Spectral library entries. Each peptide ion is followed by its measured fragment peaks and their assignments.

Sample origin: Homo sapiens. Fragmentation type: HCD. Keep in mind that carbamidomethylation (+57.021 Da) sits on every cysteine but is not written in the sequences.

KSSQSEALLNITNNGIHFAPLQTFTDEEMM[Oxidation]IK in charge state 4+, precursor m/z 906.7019
120.082: 60 [imm. F]
129.103: 22 [y1-H2O]
147.114: 20 [y1]
221.130: 17
228.136: 22 [int. LN]
241.990: 22
250.990: 100
260.199: 12 [y2]
318.130: 13
339.205: 29 [int. PLQ]
407.235: 18 [y3]
422.242: 12
464.960: 43
473.961: 23
520.315: 21
529.782: 12 [b10^2]
538.275: 15 [y4]
562.197: 23
586.826: 12
636.842: 12 [b12^2]
667.324: 18 [y5]
675.885: 45
678.390: 14
693.894: 46
718.342: 18 [b7]
764.674: 13
793.410: 12
796.364: 20 [y6]
823.103: 13
824.420: 12
831.428: 37 [b8]
847.391: 13 [y7-CH4SO]
856.415: 12
911.387: 45 [y7]
937.468: 13
944.511: 31 [b9]
948.446: 27 [y8-CH4SO]
952.478: 26
965.513: 12
969.498: 14 [y25^3]
978.009: 17 [b18^2]
1005.019: 18 [b19-NH3^2]
1012.436: 81 [y8]
1013.543: 75 [b19^2]
1015.023: 24
1018.550: 13
1023.506: 14
1024.523: 12
1058.562: 34 [b10]
1082.537: 15
1118.603: 36 [b21^2]
1159.509: 28 [y9]
1171.633: 13 [b11]
1182.622: 17 [b22^2]
1183.607: 14
1196.589: 20
1224.147: 14 [b23-H2O^2]
1224.643: 27 [b23-NH3^2]
1225.115: 22
1239.593: 13
1241.604: 12
1260.568: 31 [y10]
1291.634: 15
1421.695: 16
ID confidence: high, 90%
Close rivals: KSSQSEALLNITNNGIHFAPLQTFTDEEM[Oxidation]MIK, very low, 10%

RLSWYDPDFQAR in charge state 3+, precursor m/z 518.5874
101.072: 7 [imm. Q]
102.055: 5
110.072: 16
112.087: 9 [imm. R-NH3]
115.087: 5
119.049: 10
120.081: 46 [imm. F]
129.102: 25
130.065: 18
130.086: 6
136.076: 100 [imm. Y]
143.117: 4
147.113: 10
149.045: 10
155.082: 10
157.108: 5 [y1-H2O]
158.092: 8 [y1-NH3]
159.092: 15 [imm. W]
167.055: 11
175.119: 29 [y1]
183.149: 5
185.092: 16 [int. DP-CO]
213.087: 19 [int. DP]
225.171: 14
229.129: 4 [y2-NH3]
246.155: 7 [y2]
248.107: 19
253.164: 5 [b2-NH3]
260.107: 13
270.108: 7
270.191: 4 [b2]
274.119: 4 [int. SW]
276.133: 6 [int. FQ]
279.097: 11 [int. YD]
281.051: 8
299.061: 40
344.976: 9
357.224: 13 [b3]
359.026: 4
360.155: 5 [int. PDF]
367.184: 11 [y6^2]
374.210: 8 [y3]
374.255: 6
414.244: 4
415.035: 5
431.273: 8
498.283: 5
504.258: 4 [y4-NH3]
515.309: 36 [a4]
521.283: 57 [y4]
543.304: 30 [b4]
549.314: 4
636.308: 34 [y5]
661.340: 5
675.351: 6
678.370: 22 [a5]
706.371: 11 [b5]
707.365: 6
716.339: 5 [y6-NH3]
733.360: 50 [y6]
749.409: 11
804.368: 5 [b6-NH3]
821.392: 26 [b6]
822.408: 15
ID confidence: very high, 99%

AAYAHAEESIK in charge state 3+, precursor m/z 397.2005
110.072: 69 [imm. H]
115.087: 88 [a2]
120.081: 8
129.066: 5
129.102: 62 [y1-H2O]
130.086: 38 [y1-NH3]
136.076: 87 [imm. Y]
143.082: 40 [b2]
145.076: 5
147.113: 51 [y1]
155.092: 25
173.128: 5
175.119: 18
183.056: 42
183.070: 5
187.144: 7
200.103: 7
201.087: 5 [int. AE]
207.113: 43 [int. AY-CO]
209.103: 40 [int. AH]
235.107: 27 [int. AY]
237.991: 6
239.160: 5
248.161: 4
249.158: 8
259.140: 6
281.980: 9
285.134: 7
286.153: 55
295.012: 20
296.138: 5
302.164: 6
305.991: 54
347.232: 8 [y3]
354.158: 5
372.166: 20 [int. YAH]
374.212: 7
389.252: 33
405.260: 5
407.209: 100 [y7^2]
417.188: 6
425.207: 6
442.729: 49 [y8^2]
471.268: 5
483.202: 5
524.254: 43 [y9^2]
528.221: 7
549.762: 7
554.224: 16
559.776: 33 [y10^2]
571.300: 92
572.311: 34
588.324: 5
605.314: 22 [y5]
639.201: 5
649.294: 6
676.350: 58 [y6]
726.384: 5
770.304: 7
813.408: 27 [y7]
841.338: 5
859.356: 6
883.394: 6
884.437: 8 [y8]
ID confidence: very high, 99%

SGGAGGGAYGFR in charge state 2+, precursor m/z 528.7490
100.077: 3
101.072: 10 [int. GA-CO]
110.072: 4
115.051: 2 [int. GG]
117.067: 8 [a2]
120.082: 7 [imm. F]
129.067: 10 [int. GA]
129.103: 5
130.087: 2
136.077: 4 [imm. Y]
141.067: 5
145.062: 27 [b2]
147.114: 5
157.062: 7
158.093: 3 [y1-NH3]
171.077: 3
172.072: 2 [int. GGG]
175.120: 11 [y1]
184.073: 4 [b3-H2O]
186.088: 6 [int. GGA]
198.089: 2
202.083: 75 [b3]
204.135: 2
214.083: 3
215.115: 4
228.099: 5
243.110: 6 [int. GGAG]
245.126: 13 [a4]
255.110: 5 [b4-H2O]
262.141: 4
267.110: 3
273.121: 8 [b4]
284.137: 2
285.121: 3
300.132: 2
305.163: 2 [y2-NH3]
312.132: 5 [b5-H2O]
322.189: 2 [y2]
330.143: 2 [b5]
341.139: 2
362.184: 3 [y3-NH3]
369.154: 3 [b6-H2O]
379.211: 13 [y3]
416.217: 2
426.175: 2 [b7-H2O]
447.717: 4
476.228: 2
485.286: 2
497.214: 2 [b8-H2O]
519.744: 3 [p-H2O^2]
525.249: 3 [y4-NH3]
542.275: 20 [y4]
613.313: 9 [y5]
663.258: 3
670.335: 22 [y6]
681.266: 2
727.356: 35 [y7]
735.338: 2
767.352: 3 [y8-NH3]
784.378: 100 [y8]
815.447: 2
855.416: 14 [y9]
912.437: 11 [y10]
969.459: 3 [y11]
ID confidence: very high, 99%

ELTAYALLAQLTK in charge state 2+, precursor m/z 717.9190
102.056: 8 [a1]
129.103: 6 [y1-H2O]
130.087: 4 [y1-NH3]
136.077: 29 [imm. Y]
145.098: 12 [int. TA-CO]
147.114: 11 [y1]
173.093: 16 [int. TA]
197.130: 18
200.104: 7 [int. AQ]
207.114: 13 [int. AY-CO]
215.140: 100 [a2]
225.125: 22 [b2-H2O]
235.109: 12 [int. AY]
235.146: 6
243.136: 44 [b2]
248.162: 20 [y2]
263.140: 4
298.178: 5
298.214: 4 [int. ALL]
306.146: 6 [int. AYA]
308.162: 30
313.189: 12 [int. LAQ]
318.147: 5 [int. TAY-H2O]
326.173: 59 [b3-H2O]
336.157: 11 [int. TAY]
344.184: 18 [b3]
348.194: 7 [int. YAL]
351.204: 17
361.246: 16 [y3]
369.216: 11
369.251: 5 [int. ALLA]
379.200: 26
389.185: 4
397.211: 46 [b4-H2O]
407.195: 6 [int. TAYA]
415.221: 8 [b4]
419.232: 4 [int. AYAL]
426.273: 7 [int. LLAQ]
471.295: 8 [y4-H2O]
472.277: 8 [y4-NH3]
489.306: 24 [y4]
497.311: 5
520.280: 8
532.279: 4
532.319: 5
560.275: 17 [b5-H2O]
560.344: 56 [y5]
578.288: 5 [b5]
610.397: 5
615.354: 4
631.312: 16 [b6-H2O]
633.365: 5
649.325: 8 [b6]
660.379: 6
673.428: 56 [y6]
691.342: 4
744.400: 7 [b7-H2O]
762.408: 4 [b7]
773.461: 5
786.513: 64 [y7]
857.552: 100 [y8]
1020.615: 88 [y9]
1091.654: 40 [y10]
1192.702: 40 [y11]
ID confidence: very high, 99%